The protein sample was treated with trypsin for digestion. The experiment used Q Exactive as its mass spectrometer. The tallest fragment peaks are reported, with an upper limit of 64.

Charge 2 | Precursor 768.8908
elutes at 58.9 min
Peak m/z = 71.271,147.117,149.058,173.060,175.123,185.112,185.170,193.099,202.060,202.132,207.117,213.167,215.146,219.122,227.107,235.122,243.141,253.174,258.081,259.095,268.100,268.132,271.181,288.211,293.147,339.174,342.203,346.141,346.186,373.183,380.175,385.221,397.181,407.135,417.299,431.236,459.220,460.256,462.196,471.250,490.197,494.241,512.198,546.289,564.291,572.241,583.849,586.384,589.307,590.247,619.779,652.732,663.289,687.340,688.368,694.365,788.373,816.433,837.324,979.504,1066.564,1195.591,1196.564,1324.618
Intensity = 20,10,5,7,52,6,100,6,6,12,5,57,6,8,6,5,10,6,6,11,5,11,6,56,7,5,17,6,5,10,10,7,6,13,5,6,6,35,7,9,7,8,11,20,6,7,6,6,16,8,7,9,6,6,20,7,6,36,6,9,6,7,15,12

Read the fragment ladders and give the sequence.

The precursor has m/z 768.8908 and charge 2+, which gives a neutral mass of 1535.767 Da.

y-ion series, C-terminus onward, starting at 19.018 (water plus a proton):
y1 175.123: +156.105 = R
y2 288.211: +113.088 = L/I
y4 460.256: +172.045 = maybe D + G; order not shown
y5 589.307: +129.051 = E
y6 688.368: +99.061 = V
y7 816.433: +128.065 = Q
y8 979.504: +163.071 = Y
y10 1195.591: +216.087 = maybe C + L/I, or D + T, or E + S; order not shown
y11 1324.618: +129.027 = E
Mass difference, last y ion to MH+: 212.16 = maybe L/I + V; order not shown

b series, read from the N-terminus, starting from a proton (1.007):
b2 213.167: +212.160 = maybe L/I + V; order not shown
b3 342.203: +129.036 = E
b4 471.250: +129.047 = E

b 471.250 plus y 979.504 differs from the neutral mass plus two protons by 87.03 = S

Putting the steps together: {212.160}EESYQVE{172.045}LR. This is not a full sequence. Read L as L or I.

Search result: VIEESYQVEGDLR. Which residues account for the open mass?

212.160 = VI (calculated 212.152)
172.045 = GD (calculated 172.048)
The whole peptide comes to 1535.747 Da, against 1535.767 measured.

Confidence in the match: secure, 99%
Assignments: 173.060 internal-GD; 175.123 y1; 185.170 a2; 213.167 b2; 215.146 internal-IE-CO; 243.141 internal-IE; 259.095 internal-EE; 271.181 y2-NH3; 288.211 y2; 342.203 b3; 385.221 y3-H2O; 459.220 internal-IEES; 460.256 y4; 471.250 b4; 589.307 y5; 688.368 y6; 816.433 y7; 979.504 y8; 1066.564 y9; 1195.591 y10; 1324.618 y11